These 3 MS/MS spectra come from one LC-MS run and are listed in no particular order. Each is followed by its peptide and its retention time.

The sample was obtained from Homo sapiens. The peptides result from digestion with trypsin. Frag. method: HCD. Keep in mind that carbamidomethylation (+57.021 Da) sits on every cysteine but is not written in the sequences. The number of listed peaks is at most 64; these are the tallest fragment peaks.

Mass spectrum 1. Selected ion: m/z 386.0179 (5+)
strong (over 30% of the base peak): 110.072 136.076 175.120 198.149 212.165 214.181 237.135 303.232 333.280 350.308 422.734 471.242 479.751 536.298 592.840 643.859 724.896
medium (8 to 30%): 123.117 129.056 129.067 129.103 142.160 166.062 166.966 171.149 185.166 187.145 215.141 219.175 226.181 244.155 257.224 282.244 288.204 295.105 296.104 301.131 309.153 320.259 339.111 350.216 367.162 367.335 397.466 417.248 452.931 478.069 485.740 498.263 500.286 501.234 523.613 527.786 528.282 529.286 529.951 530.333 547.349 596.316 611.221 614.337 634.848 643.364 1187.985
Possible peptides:
1) GAIVHYTILNNHVYRR (high, 99%)
Fragment annotation:
110.072: imm(H)
129.067: b2+
136.076: imm(Y)
175.120: y1+
422.734: y6++
471.242: y7-NH3++
479.751: y7++
527.786: y8-NH3++
529.286: y12+++
536.298: y8++
592.840: y9++
634.848: y10-NH3++
643.364: y10++
724.896: y11++
Retention time: 62.2 min

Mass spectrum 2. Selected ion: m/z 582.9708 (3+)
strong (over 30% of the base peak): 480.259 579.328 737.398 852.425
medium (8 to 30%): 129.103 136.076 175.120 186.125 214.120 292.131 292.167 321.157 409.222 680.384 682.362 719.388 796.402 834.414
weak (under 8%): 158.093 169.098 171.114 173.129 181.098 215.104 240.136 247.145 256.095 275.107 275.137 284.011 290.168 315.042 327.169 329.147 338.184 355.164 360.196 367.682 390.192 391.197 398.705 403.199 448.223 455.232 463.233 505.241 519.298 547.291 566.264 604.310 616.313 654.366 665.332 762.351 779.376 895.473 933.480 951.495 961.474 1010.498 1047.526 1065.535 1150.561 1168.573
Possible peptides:
1) YKYQVNVDGTVAAYR (fairly high, 95%)
Fragment annotation:
136.076: imm(Y)
158.093: y1-NH3+
171.114: int VA
175.120: y1+
186.125: int VN-CO
214.120: int VN
215.104: int VD
275.137: b2-NH3+
290.168: y5++
292.131: int YQ
292.167: b2+
321.157: y2-NH3+
329.147: int NVD
338.184: y2+
360.196: y7-H2O++
390.192: b6-NH3++
391.197: int YQV
398.705: b6++
409.222: y3+
455.232: b3+
463.233: y4-NH3+
480.259: y4+
505.241: int YQVN
519.298: int KYQV
566.264: b4-NH3+
579.328: y5+
654.366: a5+
665.332: b5-NH3+
682.362: b5+
719.388: y7-H2O+
737.398: y7+
779.376: b6-NH3+
796.402: b6+
834.414: y8-H2O+
852.425: y8+
895.473: b7+
933.480: y9-H2O+
951.495: y9+
1010.498: b8+
1047.526: y10-H2O+
1065.535: y10+
1150.561: b10-H2O+
1168.573: b10+
Retention time: 37.0 min

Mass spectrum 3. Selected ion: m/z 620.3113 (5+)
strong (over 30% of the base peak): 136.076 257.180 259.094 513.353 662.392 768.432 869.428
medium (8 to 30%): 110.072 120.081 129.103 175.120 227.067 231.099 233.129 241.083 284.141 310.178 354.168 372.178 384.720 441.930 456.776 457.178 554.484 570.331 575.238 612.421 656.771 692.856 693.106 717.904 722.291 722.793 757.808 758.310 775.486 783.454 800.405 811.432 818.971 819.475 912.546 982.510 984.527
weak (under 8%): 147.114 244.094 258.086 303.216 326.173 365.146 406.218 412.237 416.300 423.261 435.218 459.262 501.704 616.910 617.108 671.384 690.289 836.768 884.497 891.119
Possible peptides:
1) QDSPYYEHFYMALEPWKHYVPIKR (high, 99%)
Fragment annotation:
110.072: imm(H)
120.081: imm(F)
136.076: imm(Y)
175.120: y1+
227.067: b2-NH3+
244.094: b2+
257.180: y4++
284.141: int PW
303.216: y2+
412.237: int PWK
416.300: y3+
441.930: y10+++
456.776: y7++
501.704: b8-H2O++
513.353: y4+
575.238: b9-H2O++
612.421: y5+
616.910: precursor-NH3^5
617.108: precursor-NH3^5 isotope
656.771: b10-H2O++
662.392: y10++
690.289: int PYYEH
717.904: y11-H2O++
722.291: b11-H2O++
722.793: b11-H2O++ isotope
757.808: b12-H2O++
758.310: b12-H2O++ isotope
775.486: y6+
783.454: y12++
811.432: int PWKHYV
818.971: y13++
819.475: y13++ isotope
884.497: y14++
912.546: y7+
Retention time: 53.2 min